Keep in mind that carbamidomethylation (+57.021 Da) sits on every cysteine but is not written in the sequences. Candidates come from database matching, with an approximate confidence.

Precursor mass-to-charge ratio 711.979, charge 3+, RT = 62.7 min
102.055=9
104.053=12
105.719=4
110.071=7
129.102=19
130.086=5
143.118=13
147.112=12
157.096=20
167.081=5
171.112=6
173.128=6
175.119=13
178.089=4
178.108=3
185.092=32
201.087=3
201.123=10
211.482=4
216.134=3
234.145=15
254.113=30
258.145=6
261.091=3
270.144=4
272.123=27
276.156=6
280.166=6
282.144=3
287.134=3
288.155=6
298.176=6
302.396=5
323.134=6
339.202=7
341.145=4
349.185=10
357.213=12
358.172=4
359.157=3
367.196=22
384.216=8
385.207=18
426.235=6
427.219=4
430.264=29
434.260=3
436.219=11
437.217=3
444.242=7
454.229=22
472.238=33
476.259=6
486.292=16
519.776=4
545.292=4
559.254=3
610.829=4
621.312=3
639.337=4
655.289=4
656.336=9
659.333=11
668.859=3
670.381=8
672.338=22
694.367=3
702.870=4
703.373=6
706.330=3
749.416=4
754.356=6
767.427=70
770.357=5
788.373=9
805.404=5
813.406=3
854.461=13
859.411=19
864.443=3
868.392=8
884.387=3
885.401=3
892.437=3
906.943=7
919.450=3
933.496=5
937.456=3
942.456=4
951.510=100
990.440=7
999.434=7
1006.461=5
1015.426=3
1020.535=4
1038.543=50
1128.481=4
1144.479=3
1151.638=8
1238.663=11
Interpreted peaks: 147.112: y1 +K; 234.145: y2 +S; 430.264: y4 +PV; 545.292: y5 +D; 659.333: y6 +N; 788.373: y7 +E; 859.411: y8 +A; 1006.461: y9 +M[Oxidation]; 171.112: b2 +AV; 258.145: b3 +S; 655.289: b6 +MHE; 754.356: b7 +V; 868.392: b8 +N; 999.434: b9 +M; 1128.481: b10 +E; 129.102: y1-H2O; 130.086: y1-NH3; 216.134: y2-H2O; 770.357: y7-H2O; 942.456: y9-CH4SO; 143.118: a2; 102.055: Imm-E; 104.053: Imm-M; 110.071: Imm-H
Interpretation: AVSMHEVNMEM[Oxidation]AENDPVSK
Confidence: 0.65
Lower-ranked matches: AVSMHEVNM[Oxidation]EMAENDPVSK 0.35
Same sequence; the site is what is uncertain.
Measured neutral mass: 2132.915 Da
Probable co-eluting peptide: SPSLSPSPPSPIEK, charge 2, m/z 711.88; its peaks: 185.092: b2; 272.123: b3; 276.156: y2; 385.207: b4; 472.238: b5; 486.292: y4; 670.381: y6; 767.427: y7; 854.461: y8; 937.456: b10; 951.510: y9; 1038.543: y10; 1151.638: y11; 1238.663: y12

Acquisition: Species in the dataset: Mus musculus and Rattus norvegicus. Recorded for this sample: material: brain membrane fraction; treatment: none (input membranes); method: Q Exactive HF-X, HCD top25. The protein sample was treated with trypsin for digestion. The spectra were recorded with HCD fragmentation.